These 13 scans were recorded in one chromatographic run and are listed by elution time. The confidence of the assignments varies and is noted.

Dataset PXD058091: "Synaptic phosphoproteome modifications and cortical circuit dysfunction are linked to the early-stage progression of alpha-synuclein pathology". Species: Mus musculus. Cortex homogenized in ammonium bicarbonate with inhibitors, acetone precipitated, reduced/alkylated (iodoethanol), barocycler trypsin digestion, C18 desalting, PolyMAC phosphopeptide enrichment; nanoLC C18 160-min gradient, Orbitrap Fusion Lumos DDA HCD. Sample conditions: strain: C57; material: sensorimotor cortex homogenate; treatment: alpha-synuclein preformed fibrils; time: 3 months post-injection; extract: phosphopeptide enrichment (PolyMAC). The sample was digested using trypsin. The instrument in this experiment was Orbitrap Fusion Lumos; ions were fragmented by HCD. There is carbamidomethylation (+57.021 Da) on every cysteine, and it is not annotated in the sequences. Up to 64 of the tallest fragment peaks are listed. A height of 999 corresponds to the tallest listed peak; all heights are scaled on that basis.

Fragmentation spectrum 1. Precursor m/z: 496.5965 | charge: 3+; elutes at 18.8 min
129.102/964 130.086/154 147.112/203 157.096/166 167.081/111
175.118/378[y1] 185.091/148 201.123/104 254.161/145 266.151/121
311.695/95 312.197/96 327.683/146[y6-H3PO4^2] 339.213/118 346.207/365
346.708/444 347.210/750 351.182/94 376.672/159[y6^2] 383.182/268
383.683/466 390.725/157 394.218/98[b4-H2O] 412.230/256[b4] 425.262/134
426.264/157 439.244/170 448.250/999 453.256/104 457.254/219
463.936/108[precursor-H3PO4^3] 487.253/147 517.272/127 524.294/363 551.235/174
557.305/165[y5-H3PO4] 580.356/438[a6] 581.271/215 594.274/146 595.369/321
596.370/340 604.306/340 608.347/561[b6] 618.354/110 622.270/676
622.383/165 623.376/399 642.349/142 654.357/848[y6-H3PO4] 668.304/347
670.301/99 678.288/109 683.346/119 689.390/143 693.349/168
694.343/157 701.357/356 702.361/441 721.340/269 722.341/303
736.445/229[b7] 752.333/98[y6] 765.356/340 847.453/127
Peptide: RAPSPVKPAS[+79.9663]LER (fairly confident)
Modified residues: phosphorylation on S10 | Backbone bonds with an ion: 4 of 12 | Taxon: Mus musculus | Order not shown by the fragments: R1-S4, P5-V6, P8-E12

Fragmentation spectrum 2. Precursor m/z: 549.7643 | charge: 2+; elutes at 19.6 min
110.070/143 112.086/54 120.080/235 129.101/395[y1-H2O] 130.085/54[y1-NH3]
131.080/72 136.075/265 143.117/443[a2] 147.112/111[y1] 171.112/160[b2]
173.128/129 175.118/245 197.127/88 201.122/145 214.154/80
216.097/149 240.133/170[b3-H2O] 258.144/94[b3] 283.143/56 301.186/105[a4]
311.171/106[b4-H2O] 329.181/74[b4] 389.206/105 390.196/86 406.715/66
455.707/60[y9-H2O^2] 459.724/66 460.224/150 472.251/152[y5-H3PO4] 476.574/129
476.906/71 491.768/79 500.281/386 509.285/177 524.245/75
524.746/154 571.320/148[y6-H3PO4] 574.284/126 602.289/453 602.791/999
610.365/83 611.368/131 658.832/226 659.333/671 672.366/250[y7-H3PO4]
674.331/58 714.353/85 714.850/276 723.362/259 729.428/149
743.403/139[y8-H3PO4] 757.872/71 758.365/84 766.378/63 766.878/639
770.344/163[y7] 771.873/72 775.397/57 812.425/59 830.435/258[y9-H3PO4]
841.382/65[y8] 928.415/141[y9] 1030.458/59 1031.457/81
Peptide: GLSATVT[+79.9663]GGQK (confident)
Modified residues: phosphorylation on T7 | Backbone bonds with an ion: 4 of 10 | Taxon: Mus musculus | Order not shown by the fragments: G1-L2, T5-Q10

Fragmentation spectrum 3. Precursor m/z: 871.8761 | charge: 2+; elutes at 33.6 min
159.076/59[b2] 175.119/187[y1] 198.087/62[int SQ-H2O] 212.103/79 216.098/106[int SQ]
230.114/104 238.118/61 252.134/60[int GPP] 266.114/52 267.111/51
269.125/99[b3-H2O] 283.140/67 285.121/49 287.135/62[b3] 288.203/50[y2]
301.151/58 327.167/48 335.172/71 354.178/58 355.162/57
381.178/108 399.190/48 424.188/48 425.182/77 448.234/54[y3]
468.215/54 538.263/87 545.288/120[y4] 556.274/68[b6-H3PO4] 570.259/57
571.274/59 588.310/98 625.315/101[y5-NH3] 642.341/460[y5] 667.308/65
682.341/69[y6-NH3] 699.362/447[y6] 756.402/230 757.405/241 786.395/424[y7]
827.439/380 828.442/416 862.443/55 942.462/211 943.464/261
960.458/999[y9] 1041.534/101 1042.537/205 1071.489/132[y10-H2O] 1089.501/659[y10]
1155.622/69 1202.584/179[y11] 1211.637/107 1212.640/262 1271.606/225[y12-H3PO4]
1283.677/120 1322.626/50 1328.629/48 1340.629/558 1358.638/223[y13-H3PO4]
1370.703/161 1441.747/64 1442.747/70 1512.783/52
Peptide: ASQSS[+79.9663]LESSSGPPCIR (fairly confident); else ASQS[+79.9663]SLESSSGPPCIR (doubtful)
The doubt is over which residue is modified.
Modified residues: phosphorylation on S5 | Backbone bonds with an ion: 12 of 15 | Taxon: Mus musculus | Order not shown by the fragments: A1-S2, S4-S5
Probable second peptide in the scan: QTAASAGLVDAPAPSAASR, 2+, precursor 870.95. Ions: 230.11 (b2) | 301.15 (b3) | 588.31 (y6) | 756.40 (y8) | 827.44 (y9) | 942.46 (y10) | 1041.53 (y11) | 1211.64 (y13)

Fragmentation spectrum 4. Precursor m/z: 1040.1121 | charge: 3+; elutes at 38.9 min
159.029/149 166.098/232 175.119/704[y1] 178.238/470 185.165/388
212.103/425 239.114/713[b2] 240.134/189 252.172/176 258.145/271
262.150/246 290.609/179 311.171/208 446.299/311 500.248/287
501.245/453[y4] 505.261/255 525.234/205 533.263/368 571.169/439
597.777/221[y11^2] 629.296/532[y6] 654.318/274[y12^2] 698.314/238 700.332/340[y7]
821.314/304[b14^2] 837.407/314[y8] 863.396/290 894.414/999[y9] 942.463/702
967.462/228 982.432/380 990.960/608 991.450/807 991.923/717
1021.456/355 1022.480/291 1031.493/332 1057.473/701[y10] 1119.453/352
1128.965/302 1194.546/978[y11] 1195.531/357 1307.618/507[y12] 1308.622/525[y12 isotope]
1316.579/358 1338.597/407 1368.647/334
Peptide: HTSYTCICCSGENAAVLHYGHAGAPNDR (fairly confident)
Modified residues: only the fixed ones | Backbone bonds with an ion: 11 of 27 | Taxon: Mus musculus | Order not shown by the fragments: H1-T2, S3-A14, A15-V16, G23-A24, P25-D27

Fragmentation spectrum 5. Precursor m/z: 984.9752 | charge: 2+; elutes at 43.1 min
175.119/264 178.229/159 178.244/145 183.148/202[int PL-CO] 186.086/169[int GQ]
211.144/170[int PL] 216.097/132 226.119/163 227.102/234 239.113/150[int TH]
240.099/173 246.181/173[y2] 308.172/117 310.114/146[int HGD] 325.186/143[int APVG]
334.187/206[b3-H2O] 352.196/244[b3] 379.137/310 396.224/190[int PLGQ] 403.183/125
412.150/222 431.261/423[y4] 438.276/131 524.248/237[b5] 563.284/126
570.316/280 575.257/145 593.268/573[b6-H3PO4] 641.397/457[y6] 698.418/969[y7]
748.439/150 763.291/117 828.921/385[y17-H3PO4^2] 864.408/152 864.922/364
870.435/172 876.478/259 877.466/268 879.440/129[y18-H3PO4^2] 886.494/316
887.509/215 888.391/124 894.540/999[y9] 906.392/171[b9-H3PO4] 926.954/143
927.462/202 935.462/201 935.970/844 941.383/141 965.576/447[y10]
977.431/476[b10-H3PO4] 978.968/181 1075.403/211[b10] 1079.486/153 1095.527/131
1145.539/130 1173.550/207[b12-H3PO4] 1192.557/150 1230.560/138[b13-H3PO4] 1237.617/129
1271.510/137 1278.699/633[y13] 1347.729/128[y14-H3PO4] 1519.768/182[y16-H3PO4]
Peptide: LTHGDS[+79.9663]PSEAPVGPLGQVK (confident)
Modified residues: phosphorylation on S6 | Backbone bonds with an ion: 9 of 18 | Taxon: Mus musculus | Order not shown by the fragments: L1-H3, G4-D5, P7-E9, P11-V12, P14-L15, G16-Q17, V18-K19

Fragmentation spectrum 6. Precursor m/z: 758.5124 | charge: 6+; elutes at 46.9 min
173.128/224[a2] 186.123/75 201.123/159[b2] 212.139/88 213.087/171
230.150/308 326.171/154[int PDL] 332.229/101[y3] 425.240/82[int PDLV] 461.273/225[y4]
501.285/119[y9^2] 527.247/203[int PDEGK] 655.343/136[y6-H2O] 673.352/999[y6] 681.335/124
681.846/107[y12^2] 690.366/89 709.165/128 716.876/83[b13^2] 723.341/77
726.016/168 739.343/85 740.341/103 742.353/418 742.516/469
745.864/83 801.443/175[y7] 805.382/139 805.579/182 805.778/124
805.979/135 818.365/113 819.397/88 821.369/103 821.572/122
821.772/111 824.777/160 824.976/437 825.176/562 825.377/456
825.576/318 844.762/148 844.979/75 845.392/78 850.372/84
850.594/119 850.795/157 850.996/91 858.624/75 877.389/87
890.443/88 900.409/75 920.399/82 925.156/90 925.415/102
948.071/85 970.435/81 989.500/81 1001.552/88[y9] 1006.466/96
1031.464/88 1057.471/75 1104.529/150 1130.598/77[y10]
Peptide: VTKPDLVHQEAVDKEES[+79.9663]YESSGEHES[+79.9663]LTMESLKPDEGKK (doubtful); else VTKPDLVHQEAVDKEES[+79.9663]YES[+79.9663]SGEHESLTMESLKPDEGKK (doubtful); else VTKPDLVHQEAVDKEESYES[+79.9663]SGEHES[+79.9663]LTMESLKPDEGKK (doubtful); else VTKPDLVHQEAVDKEES[+79.9663]YESS[+79.9663]GEHESLTMESLKPDEGKK (doubtful)
The doubt is over which residue is modified.

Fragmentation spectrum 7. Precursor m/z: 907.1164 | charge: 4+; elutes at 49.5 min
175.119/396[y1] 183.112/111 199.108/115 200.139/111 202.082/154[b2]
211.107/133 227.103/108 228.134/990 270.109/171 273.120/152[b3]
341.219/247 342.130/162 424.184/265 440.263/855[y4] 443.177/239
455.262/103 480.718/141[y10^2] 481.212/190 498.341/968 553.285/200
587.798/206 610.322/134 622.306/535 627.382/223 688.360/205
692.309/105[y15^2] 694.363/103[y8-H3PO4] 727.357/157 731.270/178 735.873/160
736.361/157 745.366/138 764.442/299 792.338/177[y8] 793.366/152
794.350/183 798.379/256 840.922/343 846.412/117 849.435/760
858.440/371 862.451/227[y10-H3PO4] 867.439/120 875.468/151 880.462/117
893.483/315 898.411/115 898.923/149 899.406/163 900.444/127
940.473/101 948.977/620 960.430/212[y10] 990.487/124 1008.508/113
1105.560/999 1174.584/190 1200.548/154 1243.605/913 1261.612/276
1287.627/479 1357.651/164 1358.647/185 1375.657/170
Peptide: NSAYTEPGDSCVDMETDPSEGPGPGDPAGGGT[+79.9663]PPAR (tentative)

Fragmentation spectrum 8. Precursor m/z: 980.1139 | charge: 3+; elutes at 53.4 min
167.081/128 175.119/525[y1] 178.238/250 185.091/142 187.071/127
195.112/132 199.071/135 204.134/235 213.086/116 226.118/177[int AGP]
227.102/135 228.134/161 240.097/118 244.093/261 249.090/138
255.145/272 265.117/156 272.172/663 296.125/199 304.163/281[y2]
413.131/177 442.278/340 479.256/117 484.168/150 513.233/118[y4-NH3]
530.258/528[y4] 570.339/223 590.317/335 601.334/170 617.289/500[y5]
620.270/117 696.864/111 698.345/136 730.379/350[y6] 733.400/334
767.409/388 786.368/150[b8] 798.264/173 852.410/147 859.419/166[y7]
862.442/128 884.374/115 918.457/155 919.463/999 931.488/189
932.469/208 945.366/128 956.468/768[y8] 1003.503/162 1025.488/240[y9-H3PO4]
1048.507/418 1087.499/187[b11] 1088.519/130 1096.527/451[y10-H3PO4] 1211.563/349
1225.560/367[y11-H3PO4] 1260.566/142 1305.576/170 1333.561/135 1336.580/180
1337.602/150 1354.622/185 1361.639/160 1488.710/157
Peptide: TSEAGPDKETASTLVQEAS[+79.9663]PELSPEER (fairly confident)
Modified residues: phosphorylation on S19 | Backbone bonds with an ion: 9 of 26 | Taxon: Mus musculus | Order not shown by the fragments: T1-K8, E9-A11, S12-S19, P24-E25

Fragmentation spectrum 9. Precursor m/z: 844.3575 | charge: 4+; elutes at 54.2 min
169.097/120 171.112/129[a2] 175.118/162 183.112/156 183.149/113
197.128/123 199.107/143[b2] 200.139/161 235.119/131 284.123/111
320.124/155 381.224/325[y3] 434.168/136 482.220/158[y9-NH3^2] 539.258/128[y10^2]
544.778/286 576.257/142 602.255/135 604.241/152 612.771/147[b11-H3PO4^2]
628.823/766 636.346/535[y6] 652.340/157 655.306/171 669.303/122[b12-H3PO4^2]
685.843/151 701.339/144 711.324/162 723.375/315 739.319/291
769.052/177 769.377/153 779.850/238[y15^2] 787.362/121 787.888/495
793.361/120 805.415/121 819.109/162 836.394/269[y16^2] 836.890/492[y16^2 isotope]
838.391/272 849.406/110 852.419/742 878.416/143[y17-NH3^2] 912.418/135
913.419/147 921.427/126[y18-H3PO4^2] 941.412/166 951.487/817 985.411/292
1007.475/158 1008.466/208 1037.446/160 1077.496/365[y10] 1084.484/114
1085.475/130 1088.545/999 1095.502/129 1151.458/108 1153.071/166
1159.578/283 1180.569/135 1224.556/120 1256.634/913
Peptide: TPS[+79.9663]ELHNDNFSLS[+79.9663]TIAEGSHPNDDPSAPHK (doubtful); else TPS[+79.9663]ELHNDNFSLST[+79.9663]IAEGSHPNDDPSAPHK (doubtful); else T[+79.9663]PSELHNDNFSLS[+79.9663]TIAEGSHPNDDPSAPHK (doubtful); else TPSELHNDNFS[+79.9663]LS[+79.9663]TIAEGSHPNDDPSAPHK (doubtful)
The doubt is over which residue is modified.

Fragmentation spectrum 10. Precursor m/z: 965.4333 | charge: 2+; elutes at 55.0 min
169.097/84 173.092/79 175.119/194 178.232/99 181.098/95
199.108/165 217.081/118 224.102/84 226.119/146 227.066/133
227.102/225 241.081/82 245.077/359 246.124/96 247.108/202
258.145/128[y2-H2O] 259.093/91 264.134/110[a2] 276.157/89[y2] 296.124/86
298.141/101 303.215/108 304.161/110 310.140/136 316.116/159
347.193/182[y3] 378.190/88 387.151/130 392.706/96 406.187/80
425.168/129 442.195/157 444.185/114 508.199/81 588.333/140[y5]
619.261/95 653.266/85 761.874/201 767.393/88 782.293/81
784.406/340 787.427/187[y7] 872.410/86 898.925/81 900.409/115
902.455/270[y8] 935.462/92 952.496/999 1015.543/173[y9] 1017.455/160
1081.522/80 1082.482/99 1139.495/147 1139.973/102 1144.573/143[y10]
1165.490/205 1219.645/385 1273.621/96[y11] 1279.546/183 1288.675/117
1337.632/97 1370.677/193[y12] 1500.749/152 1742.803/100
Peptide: QYTS[+79.9663]PEEIDAQLQAEK (leaning); else QYT[+79.9663]SPEEIDAQLQAEK (doubtful); else QY[+79.9663]TSPEEIDAQLQAEK (doubtful)
The doubt is over which residue is modified.
Taxon: Mus musculus

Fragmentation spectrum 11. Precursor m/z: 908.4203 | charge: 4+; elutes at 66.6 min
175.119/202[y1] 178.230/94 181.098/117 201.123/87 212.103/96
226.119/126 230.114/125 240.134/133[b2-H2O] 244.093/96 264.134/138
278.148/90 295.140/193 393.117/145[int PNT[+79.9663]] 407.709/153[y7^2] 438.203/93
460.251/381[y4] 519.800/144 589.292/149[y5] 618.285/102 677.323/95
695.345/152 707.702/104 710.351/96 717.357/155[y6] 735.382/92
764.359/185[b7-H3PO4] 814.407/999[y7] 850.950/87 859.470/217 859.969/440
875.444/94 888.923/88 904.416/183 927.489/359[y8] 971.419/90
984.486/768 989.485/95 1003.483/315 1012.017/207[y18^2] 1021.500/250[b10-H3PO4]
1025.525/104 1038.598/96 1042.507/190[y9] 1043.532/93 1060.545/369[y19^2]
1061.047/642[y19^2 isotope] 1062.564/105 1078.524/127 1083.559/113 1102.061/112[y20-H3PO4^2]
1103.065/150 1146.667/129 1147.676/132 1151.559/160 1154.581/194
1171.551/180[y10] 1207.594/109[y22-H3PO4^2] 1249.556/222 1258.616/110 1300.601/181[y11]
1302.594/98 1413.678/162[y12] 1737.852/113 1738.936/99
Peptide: EKS[+79.9663]PPDQSAVPNT[+79.9663]PPSTPVKLEEDLPQEPTSR (leaning); else EKSPPDQS[+79.9663]AVPNT[+79.9663]PPSTPVKLEEDLPQEPTSR (doubtful)
The doubt is over which residue is modified.
Taxon: Mus musculus

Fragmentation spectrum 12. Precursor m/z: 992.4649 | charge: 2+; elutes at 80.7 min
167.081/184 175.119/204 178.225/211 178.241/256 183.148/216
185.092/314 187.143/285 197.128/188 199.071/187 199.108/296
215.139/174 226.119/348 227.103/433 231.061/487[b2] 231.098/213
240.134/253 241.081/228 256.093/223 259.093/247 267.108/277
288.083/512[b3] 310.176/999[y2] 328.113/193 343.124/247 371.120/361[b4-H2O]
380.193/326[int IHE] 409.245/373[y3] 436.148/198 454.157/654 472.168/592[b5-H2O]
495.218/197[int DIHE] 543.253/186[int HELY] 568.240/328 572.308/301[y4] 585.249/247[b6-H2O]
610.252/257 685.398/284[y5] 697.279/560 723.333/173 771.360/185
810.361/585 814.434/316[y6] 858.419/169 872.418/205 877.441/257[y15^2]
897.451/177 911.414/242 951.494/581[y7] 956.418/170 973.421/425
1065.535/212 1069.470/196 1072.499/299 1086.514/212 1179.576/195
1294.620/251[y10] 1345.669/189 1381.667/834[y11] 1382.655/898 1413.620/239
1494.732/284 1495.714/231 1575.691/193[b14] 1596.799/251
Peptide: DDGTTLSDDIHELYVYK (confident)
Modified residues: none | Backbone bonds with an ion: 10 of 16 | Taxon: Mus musculus | Order not shown by the fragments: T4-L6, D8-I10, Y16-K17

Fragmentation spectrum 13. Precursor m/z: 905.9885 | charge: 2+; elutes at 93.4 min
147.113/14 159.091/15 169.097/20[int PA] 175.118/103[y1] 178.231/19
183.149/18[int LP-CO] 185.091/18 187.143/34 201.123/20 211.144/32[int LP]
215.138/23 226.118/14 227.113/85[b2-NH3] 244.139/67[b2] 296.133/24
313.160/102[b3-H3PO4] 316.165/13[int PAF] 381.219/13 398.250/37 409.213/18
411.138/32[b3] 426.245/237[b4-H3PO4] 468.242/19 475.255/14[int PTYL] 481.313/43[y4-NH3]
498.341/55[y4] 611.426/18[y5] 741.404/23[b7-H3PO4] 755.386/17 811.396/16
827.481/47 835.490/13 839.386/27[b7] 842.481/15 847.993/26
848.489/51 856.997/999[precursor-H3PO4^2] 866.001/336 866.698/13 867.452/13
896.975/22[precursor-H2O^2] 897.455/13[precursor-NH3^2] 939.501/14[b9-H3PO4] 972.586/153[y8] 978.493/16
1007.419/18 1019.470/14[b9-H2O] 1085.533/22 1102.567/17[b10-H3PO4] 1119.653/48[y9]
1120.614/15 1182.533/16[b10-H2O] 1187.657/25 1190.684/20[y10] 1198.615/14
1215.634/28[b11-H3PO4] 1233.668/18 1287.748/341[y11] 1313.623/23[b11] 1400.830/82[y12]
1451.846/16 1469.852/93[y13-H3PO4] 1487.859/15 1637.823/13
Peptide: SRS[+79.9663]LPAFPTYLPLIR (fairly confident)
Modified residues: phosphorylation on S3 | Backbone bonds with an ion: 9 of 14 | Taxon: Mus musculus | Order not shown by the fragments: S1-R2, P8-Y10, P12-I14